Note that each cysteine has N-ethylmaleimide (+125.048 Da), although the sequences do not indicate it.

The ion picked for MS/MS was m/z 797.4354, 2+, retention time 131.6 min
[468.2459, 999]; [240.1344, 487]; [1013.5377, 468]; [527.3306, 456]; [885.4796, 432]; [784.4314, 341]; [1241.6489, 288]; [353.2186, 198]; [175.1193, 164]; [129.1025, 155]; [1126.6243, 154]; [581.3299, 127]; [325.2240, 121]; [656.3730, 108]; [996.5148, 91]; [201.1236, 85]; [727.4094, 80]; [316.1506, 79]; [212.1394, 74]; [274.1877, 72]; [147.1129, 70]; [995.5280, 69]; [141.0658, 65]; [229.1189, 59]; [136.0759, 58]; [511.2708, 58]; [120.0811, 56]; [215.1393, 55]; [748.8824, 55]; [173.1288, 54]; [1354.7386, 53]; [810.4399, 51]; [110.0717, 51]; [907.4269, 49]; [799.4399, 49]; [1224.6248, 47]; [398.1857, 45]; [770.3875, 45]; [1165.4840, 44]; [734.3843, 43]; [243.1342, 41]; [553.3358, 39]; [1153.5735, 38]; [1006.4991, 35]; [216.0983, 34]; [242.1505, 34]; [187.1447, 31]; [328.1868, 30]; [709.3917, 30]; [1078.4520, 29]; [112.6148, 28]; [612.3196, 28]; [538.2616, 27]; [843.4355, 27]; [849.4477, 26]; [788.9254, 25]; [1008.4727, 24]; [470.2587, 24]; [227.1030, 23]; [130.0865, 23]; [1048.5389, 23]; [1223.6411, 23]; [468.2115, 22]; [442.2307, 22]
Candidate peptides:
1. [+26.0157]-GGVIDIQTGAEPGVVR (prob. 90%)
Mass error: +2.5 ppm | Bonds covered: 12 of 15 | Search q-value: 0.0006 | Precursor neutral mass: 1592.856 Da | Order not shown by the fragments: G1-G2, P12-V14
Explained peaks: {"b2": 141.0658, "y1": 175.1193, "internal-ID-CO": 201.1236, "a3": 212.1394, "internal-EP": 227.1030, "internal-ID": 229.1189, "b3": 240.1344, "internal-IQ": 242.1505, "y2": 274.1877, "a4": 325.2240, "internal-VID": 328.1868, "b4": 353.2186, "b5": 468.2459, "internal-IDIQ": 470.2587, "y5": 527.3306, "a6": 553.3358, "b6": 581.3299, "y12-H2O++": 612.3196, "y6": 656.3730, "b7": 709.3917, "y7": 727.4094, "y8": 784.4314, "precursor-NH3++": 788.9254, "b8": 810.4399, "b9-H2O": 849.4477, "y9": 885.4796, "y10-H2O": 995.5280, "y10-NH3": 996.5148, "y10": 1013.5377, "y11": 1126.6243, "y12-H2O": 1223.6411, "y12-NH3": 1224.6248, "y12": 1241.6489, "y13": 1354.7386}

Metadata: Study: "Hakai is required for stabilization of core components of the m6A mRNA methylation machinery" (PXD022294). organism=Drosophila melanogaster. Recorded for this sample: strain: S2R+; material: cells; genotype: control knockdown (lacZ dsRNA). The protease used was trypsin. Fragmentation: HCD; instrument: Q Exactive Plus.